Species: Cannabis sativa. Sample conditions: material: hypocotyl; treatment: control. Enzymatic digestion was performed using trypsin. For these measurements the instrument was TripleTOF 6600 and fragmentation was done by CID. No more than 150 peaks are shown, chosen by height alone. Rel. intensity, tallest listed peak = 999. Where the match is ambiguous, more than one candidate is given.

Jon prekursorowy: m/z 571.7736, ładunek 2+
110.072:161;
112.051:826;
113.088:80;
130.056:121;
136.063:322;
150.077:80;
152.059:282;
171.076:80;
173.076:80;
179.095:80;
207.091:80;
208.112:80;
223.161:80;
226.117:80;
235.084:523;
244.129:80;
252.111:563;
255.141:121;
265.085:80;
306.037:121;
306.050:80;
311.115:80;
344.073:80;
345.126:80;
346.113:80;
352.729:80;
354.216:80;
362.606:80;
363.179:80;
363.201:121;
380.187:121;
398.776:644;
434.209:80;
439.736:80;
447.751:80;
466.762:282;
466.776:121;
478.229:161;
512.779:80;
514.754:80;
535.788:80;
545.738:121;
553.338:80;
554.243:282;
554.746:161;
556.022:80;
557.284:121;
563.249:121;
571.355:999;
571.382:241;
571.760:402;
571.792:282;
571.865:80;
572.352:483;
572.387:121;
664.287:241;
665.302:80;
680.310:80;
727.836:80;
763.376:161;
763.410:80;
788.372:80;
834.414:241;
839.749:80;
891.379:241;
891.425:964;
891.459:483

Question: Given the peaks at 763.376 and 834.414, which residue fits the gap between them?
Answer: With a residue mass of 71.037, alanine (A) matches the gap of 71.038.

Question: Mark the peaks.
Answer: 363.201 -> y3 +TSR, 478.229 -> y4 +D, 763.376 -> y6 +VW, 834.414 -> y7 +A, 514.754 -> y9++ +HG, 252.111 -> b2 +NH, 235.084 -> b2-NH3, 110.072 -> immonium H

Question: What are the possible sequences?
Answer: NHGAVWDTSR
Estimated probability: 99%

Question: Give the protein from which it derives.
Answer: Expansin-like A2 (LOC115702055, A0A803NQX9), residues 193 to 202.

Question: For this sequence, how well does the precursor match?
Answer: Using the theoretical m/z of 571.7705, one obtains an error of +5.4 ppm.